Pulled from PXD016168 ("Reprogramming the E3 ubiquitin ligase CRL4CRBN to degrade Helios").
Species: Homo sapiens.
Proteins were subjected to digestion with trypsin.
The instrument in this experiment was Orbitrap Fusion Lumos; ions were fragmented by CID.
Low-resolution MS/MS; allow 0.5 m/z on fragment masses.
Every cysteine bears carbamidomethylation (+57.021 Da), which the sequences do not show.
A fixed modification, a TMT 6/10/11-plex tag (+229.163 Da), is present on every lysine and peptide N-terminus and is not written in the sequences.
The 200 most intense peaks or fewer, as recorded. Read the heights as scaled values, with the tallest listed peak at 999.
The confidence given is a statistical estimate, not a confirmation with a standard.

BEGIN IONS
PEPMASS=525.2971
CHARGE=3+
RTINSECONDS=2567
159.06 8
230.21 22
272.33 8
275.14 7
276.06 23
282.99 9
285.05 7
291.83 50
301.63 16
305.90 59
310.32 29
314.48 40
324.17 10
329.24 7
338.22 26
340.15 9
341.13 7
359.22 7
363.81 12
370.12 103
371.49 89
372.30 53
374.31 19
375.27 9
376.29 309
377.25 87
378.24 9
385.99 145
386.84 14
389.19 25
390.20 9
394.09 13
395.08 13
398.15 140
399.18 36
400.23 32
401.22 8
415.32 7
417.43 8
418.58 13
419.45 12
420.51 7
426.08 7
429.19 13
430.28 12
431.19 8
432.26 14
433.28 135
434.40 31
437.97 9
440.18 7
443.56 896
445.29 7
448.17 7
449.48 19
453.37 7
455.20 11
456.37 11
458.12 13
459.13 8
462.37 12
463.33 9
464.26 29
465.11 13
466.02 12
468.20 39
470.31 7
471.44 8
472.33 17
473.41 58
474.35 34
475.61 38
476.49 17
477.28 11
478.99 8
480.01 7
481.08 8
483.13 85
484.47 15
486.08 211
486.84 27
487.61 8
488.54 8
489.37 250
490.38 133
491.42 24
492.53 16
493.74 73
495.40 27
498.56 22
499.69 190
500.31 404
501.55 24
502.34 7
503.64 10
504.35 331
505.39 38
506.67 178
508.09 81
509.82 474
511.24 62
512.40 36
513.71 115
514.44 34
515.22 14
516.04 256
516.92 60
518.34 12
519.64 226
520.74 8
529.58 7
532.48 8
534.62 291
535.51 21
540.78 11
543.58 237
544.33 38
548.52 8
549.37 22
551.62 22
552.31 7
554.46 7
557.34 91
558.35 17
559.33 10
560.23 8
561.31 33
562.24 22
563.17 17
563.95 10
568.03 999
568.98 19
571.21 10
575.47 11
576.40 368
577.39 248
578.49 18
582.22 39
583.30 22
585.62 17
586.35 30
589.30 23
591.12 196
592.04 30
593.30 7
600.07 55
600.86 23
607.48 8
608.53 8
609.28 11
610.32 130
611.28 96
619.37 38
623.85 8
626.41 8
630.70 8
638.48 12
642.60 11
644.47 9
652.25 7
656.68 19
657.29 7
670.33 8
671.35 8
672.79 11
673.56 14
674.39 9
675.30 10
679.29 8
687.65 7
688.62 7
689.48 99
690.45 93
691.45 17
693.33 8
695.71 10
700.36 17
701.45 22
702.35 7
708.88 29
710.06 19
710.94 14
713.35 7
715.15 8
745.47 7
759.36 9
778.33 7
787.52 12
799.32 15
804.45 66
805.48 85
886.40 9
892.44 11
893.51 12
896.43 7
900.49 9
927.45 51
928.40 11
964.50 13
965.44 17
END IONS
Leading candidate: VGSHCDLSLK, 99%
Mods: only the fixed ones; Molecular formula: C62[13C]8H118N16[15N]2O20S; Calculated monoisotopic mass: 1572.8700 Da; Share of listed intensity explained: 29%; Cleavages seen: 7 of 9; Organism: Homo sapiens; Residues whose order the peaks leave open: V1-S3
Fragment matches:
376.29 → y1 +K
489.37 → y2 +L
576.40 → y3 +S
689.48 → y4 +L
804.45 → y5 +D
483.13 → y6^2+ +C
473.41 → b3 +VGS
610.32 → b4 +H
385.99 → b5^2+ +C
443.56 → b6^2+ +D
499.69 → b7^2+ +L
543.58 → b8^2+ +S
519.64 → parent-H2O^3+
377.25 → y1 iso1